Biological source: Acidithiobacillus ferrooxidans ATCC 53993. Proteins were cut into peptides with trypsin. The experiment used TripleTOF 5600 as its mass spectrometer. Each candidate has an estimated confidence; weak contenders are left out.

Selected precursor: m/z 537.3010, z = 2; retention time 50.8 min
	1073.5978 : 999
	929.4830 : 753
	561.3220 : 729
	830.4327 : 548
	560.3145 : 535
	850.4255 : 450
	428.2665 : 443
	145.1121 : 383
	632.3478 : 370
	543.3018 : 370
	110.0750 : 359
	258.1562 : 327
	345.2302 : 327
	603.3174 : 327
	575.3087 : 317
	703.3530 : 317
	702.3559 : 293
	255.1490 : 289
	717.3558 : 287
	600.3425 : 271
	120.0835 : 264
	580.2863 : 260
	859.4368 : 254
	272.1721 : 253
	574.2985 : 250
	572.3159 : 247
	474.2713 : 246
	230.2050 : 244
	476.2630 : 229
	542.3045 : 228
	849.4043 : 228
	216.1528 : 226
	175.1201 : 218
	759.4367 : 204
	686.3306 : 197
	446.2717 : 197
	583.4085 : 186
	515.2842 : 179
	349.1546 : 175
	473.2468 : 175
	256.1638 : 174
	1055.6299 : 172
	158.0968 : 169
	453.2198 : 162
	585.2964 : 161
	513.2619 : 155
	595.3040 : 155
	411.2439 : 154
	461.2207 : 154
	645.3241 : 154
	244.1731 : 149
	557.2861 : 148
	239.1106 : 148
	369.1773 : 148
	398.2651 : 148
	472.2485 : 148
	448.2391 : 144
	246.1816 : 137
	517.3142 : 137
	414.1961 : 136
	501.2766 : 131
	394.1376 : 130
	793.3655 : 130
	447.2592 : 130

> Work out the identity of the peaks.
ion	m/z
y7	830.4327
y3	345.2302
y5	603.3174
y6	717.3558
b4	600.3425
y4	474.2713
y1	175.1201
y5-H2O	585.2964
b1	244.1731

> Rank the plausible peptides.
(itraq4)-VLNEEGLR
Confidence: 0.99
Not ruled out: none close

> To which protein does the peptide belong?
UDP-3-O-acyl-N-acetylglucosamine deacetylase (lpxC, B5ELD7), residues 222 to 229.

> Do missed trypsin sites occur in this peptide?
No missed sites.